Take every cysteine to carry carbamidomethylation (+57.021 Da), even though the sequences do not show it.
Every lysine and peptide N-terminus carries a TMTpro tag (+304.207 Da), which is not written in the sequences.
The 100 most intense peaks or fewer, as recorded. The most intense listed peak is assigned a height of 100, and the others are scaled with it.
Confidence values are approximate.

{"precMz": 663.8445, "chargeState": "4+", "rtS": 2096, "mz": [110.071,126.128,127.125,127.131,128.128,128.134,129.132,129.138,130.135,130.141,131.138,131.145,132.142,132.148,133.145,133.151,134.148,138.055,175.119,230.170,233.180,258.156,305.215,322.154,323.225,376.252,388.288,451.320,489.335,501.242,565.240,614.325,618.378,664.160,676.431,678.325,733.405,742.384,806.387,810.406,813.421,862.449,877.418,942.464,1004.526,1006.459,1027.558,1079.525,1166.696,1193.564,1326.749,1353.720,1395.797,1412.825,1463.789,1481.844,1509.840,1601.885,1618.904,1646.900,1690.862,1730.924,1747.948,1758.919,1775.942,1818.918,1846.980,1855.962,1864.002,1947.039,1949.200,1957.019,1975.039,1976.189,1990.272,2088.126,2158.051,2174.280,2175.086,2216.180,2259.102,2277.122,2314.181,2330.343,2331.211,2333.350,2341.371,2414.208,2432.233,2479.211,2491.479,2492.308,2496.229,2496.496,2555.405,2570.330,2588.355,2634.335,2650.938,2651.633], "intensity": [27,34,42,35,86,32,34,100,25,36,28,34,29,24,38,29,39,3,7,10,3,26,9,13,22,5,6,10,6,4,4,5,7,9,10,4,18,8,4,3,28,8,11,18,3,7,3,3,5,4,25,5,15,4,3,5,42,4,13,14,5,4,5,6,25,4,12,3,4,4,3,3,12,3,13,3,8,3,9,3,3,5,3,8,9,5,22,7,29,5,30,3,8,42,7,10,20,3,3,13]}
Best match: ALEDETKNHEAQIQDM[Oxidation]R [99%]
Formula: C98[13C]14H184N28[15N]4O39S
Calculated mass: 2651.3470 Da
Error: +0.7 ppm
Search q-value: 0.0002
Protein's organism: Rattus norvegicus
Order not fixed by the main ion series: T6-K7
Peak annotations: 175.119 y1, 322.154 y2, 565.240 y4, 678.325 y5, 806.387 y6, 877.418 y7, 1006.459 y8, 2277.122 y16, 376.252 b1, 489.335 b2, 618.378 b3, 733.405 b4, 862.449 b5, 1395.797 b7, 1509.840 b8, 1646.900 b9, 1775.942 b10, 1846.980 b11, 1975.039 b12, 2088.126 b13, 2216.180 b14, 2331.211 b15, 258.156 y2-CH4SO, 501.242 y4-CH4SO, 614.325 y5-CH4SO, 742.384 y6-CH4SO, 813.421 y7-CH4SO, 942.464 y8-CH4SO, 1079.525 y9-CH4SO, 1193.564 y10-CH4SO, 1855.962 y13-CH4SO, 2259.102 y16-H2O, 1758.919 b10-NH3, 1957.019 b12-H2O, 2314.181 b15-NH3, 1481.844 a8, 1618.904 a9, 1747.948 a10, 1947.039 a12, 110.071 immonium H, 305.215 cleaved tag, 126.128 reporter ion, 127.125 reporter ion, 127.131 reporter ion, 128.128 reporter ion, 128.134 reporter ion, 129.132 reporter ion, 129.138 reporter ion, 130.135 reporter ion, 130.141 reporter ion, 131.138 reporter ion, 131.145 reporter ion, 132.142 reporter ion, 132.148 reporter ion, 133.145 reporter ion, 133.151 reporter ion, 134.148 reporter ion

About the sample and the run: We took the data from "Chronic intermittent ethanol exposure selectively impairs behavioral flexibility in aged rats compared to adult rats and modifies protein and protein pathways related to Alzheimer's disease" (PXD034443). Source species: Rattus norvegicus. Recorded for this sample: material: hippocampus; time: young adult (8 weeks old at start); tmt mix: ethanol gavage and water gavage rats; fraction: 14. Proteins were proteolysed with trypsin. MS used: Q Exactive HF.